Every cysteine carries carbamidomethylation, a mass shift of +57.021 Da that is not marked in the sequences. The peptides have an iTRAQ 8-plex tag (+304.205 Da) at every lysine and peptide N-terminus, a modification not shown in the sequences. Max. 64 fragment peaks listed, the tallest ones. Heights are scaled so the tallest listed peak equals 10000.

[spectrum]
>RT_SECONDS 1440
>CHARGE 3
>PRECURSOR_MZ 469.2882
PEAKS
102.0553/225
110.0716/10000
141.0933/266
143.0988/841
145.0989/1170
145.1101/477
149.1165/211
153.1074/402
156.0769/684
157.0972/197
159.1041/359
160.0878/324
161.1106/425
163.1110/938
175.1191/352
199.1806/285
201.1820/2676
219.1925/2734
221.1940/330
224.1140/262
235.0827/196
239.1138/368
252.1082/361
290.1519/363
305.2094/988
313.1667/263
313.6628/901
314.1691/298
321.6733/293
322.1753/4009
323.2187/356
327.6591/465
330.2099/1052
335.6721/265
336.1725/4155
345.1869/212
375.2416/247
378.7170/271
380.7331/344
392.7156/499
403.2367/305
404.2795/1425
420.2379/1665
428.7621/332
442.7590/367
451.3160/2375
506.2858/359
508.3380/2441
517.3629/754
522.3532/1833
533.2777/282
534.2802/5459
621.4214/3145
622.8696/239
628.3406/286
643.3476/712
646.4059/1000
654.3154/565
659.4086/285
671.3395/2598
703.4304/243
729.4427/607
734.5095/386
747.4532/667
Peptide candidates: {"VLETHAK": "90%", "DNHILGK as its M+1 isotope": "5%"}
More than one sequence is compatible with the scan.
Chemical formula: C49[13C]14H108N16[15N]2O17; Theoretical neutral mass: 1404.8550 Da; Explained intensity: 33%; Cleavages seen: 6 of 6; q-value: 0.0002; Source protein: Pre-rRNA-processing protein RIX1 N-terminal domain-containing protein (C7M84_014968, A0A3R7Q2Q0); Location: 40-46; Organism: Penaeus vannamei; Neutral mass: 1404.843 Da
Annotated peaks for the first candidate: 102.06 = Imm-E | 110.07 = Imm-H | 305.21 = intact tag | 330.21 = y3^2 | 380.73 = y4^2 | 404.28 = b1 | 442.76 = b5^2 | 451.32 = y1 | 517.36 = b2 | 522.35 = y2 | 646.41 = b3 | 659.41 = y3 | 703.43 = precursor^2 | 729.44 = b4-H2O | 747.45 = b4

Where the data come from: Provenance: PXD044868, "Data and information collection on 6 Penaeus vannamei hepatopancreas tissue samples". Sample: Penaeus vannamei. Sample conditions: material: hepatopancreas; treatment: white spot syndrome virus infection; time: 12 h post infection. Cleavage enzyme: trypsin. The measurements were made on Q Exactive HF.